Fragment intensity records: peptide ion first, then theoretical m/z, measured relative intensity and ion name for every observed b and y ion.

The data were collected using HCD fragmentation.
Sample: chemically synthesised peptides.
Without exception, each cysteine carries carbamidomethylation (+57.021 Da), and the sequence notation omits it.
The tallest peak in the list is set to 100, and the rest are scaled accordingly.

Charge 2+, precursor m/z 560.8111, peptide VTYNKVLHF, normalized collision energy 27
166.086	31	y1
201.123	45	b2
303.145	43	y2
379.221	5	y6++
416.229	14	y3
460.753	64	y7++
478.272	48	b8++
511.277	100	y8++
515.298	17	y4
606.325	7	b5
643.393	17	y5
705.393	14	b6
757.436	40	y6
818.477	31	b7
920.499	76	y7
1021.547	21	y8

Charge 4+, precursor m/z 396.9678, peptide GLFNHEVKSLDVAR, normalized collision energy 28
171.113	14	b2
175.119	6	y1
246.156	13	y2
287.171	2	y5++
330.687	1	y6++
345.224	24	y3
385.216	28	y10+++
394.735	7	y7++
423.230	20	y11+++
444.269	6	y8++
460.251	47	y4
472.253	100	y12+++
508.790	7	y9++
573.336	16	y5
577.320	34	y10++
620.820	2	b11++
634.341	12	y11++
660.367	30	y6
788.462	5	y7
887.531	5	y8
1016.573	2	y9

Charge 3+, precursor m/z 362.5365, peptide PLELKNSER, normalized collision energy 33
175.119	67	y1
211.144	39	b2
304.162	9	y2
317.169	17	y5++
340.187	40	b3
373.711	8	y6++
391.194	54	y3
438.233	4	y7++
453.271	5	b4
494.775	5	y8++
505.237	100	y4
633.331	39	y5
746.416	30	y6
875.458	11	y7

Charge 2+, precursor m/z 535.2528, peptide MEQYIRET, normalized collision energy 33
261.090	28	b2
389.149	11	b3
681.357	44	y5
809.415	100	y6
938.458	58	y7

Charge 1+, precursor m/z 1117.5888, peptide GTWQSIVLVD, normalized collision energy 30
233.113	19	y2
345.156	37	b3
346.197	15	y3
473.214	78	b4
560.246	85	b5
673.330	85	b6
772.399	100	b7
885.483	48	b8

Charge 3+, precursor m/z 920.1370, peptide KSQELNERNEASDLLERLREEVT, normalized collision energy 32
120.066	5	y1
216.134	3	b2
219.134	2	y2
451.756	20	y7++
473.235	3	b4
629.362	100	y10++
650.318	3	b11++
746.404	3	y6
751.348	8	b13++
765.910	20	y13++
807.890	3	b14++
829.405	5	b7
830.431	5	y14++
965.503	5	y16++
1143.588	3	y19++
1228.592	3	b10
1501.688	7	b13

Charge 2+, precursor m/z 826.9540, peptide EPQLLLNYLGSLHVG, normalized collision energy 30
227.103	3	b2
312.167	68	y3
355.161	18	b3
425.251	12	y4
468.245	24	b4
512.283	15	y5
569.304	47	y6
581.329	21	b5
682.388	32	y7
694.413	6	b6
762.433	9	y14++
808.456	3	b7
845.452	32	y8
959.495	76	y9
971.520	6	b8
1072.579	100	y10
1185.663	53	y11
1298.747	21	y12
1426.805	6	y13

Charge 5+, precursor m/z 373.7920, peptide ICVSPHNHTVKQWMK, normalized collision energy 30
147.113	100	y1
274.122	19	b2
278.153	20	y2
360.697	6	y5++
425.221	4	b11+++
436.893	22	y10+++
460.755	3	y7++
464.233	19	y3
469.243	21	y11+++
498.254	12	y12+++
586.306	15	y9++
592.291	18	y4
654.835	13	y10++
703.362	12	y11++
720.386	22	y5
819.455	4	y6
920.502	4	y7